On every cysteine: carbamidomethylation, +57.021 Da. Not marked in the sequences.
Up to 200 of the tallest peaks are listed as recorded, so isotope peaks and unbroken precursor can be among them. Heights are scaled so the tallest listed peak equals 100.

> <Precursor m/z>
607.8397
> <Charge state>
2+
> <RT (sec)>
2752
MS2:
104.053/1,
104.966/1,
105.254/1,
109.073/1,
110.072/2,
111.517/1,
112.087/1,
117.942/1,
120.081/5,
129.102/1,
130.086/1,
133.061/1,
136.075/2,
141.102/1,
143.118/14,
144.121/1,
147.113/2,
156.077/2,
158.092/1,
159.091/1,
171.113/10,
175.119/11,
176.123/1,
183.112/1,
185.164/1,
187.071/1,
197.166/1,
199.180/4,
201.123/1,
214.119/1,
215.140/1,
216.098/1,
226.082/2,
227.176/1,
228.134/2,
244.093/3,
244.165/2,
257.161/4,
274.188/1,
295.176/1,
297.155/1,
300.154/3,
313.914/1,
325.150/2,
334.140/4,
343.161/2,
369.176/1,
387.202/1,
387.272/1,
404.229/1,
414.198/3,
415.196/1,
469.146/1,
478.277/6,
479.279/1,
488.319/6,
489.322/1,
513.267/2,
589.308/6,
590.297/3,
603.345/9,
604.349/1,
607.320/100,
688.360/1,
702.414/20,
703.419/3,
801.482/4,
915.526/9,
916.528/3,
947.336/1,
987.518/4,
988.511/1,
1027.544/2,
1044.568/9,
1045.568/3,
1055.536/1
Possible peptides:
- AVENVVDTIVR [99%]
Chemical formula: C52H91N15O18 | Calculated monoisotopic mass: 1213.6667 Da | Error: -1.5 ppm | Intensity explained: 44% | Source protein: DNA-binding protein HupB (hupB, P9WMK7) | Protein positions: 26-36 | Organism: Mycobacterium tuberculosis | Order not fixed by the main ion series: A1-V2
Marked peaks: y6 702.414, a2 143.118, y1 175.119, b2 171.113, y5 603.345, y8 915.526, y9 1044.568, y4 488.319, y7 801.482, y2-NH3 257.161, int EN 244.093, y6 M+1 703.419, b4 414.198, y9 M+1 1045.568, b3 300.154, y8 M+1 916.528, int VEN 343.161, int VEN-H2O 325.150, y9-NH3 1027.544, int EN-H2O 226.082, b5 513.267, y5 M+1 604.349, a2 M+1 144.121, int EN-CO 216.098, y2 274.188, y1-NH3 158.092, y4 M+1 489.322, int NV 214.119, immonium R-NH3 112.087, y1 M+1 176.123, y3 387.272, int TI 215.140

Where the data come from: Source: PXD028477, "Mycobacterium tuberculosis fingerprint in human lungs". The study's record names Homo sapiens and Mycobacterium tuberculosis H37Rv. Recorded for this sample: material: exhaled breath condensate; extract: total protein, trypsin digest. Proteins were digested with trypsin. Data were collected on Q Exactive HF-X.